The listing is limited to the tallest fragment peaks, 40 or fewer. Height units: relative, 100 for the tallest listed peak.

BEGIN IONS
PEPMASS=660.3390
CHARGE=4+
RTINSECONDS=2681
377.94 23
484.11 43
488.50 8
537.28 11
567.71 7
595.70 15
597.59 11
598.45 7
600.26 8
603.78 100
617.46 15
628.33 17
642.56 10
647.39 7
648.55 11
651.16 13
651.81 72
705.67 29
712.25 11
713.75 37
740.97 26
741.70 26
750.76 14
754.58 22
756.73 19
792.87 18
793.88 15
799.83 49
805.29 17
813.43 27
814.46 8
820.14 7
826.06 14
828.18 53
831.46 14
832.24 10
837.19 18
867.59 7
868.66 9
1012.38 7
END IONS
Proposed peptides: {"ELEESKDAQKATLNDVLHEQNVK": "high"}
Chemical formula: C111H184N32O42; Monoisotopic mass: 2637.3246 Da; Share of listed intensity explained: 63%; Neutral mass: 2637.327 Da
Identified fragments:
  377.94 y(6)^2+
  484.11 y(8)^2+
  488.50 y(4)
  537.28 y(14)^3+
  600.26 y(5)-NH3
  603.78 y(16)^3+
  617.46 y(5)
  705.67 y(12)^2+
  713.75 y(19)^3+ or b(13)-H2O^2+
  740.97 y(13)^2+
  754.58 y(6)
  756.73 y(20)^3+
  799.83 y(21)^3+
  805.29 y(14)^2+
  813.43 b(7)-H2O
  828.18 b(15)-H2O^2+
  831.46 b(7)
  837.19 b(15)^2+
  867.59 y(7)

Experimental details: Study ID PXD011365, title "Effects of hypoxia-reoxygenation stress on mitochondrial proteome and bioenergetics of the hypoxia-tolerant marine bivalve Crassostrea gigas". The sample was obtained from Magallana gigas. Recorded for this sample: material: gill mitochondria. The proteins underwent trypsin digestion. Method used for fragmentation: CID. MS2 resolution: low (0.5 m/z tolerance).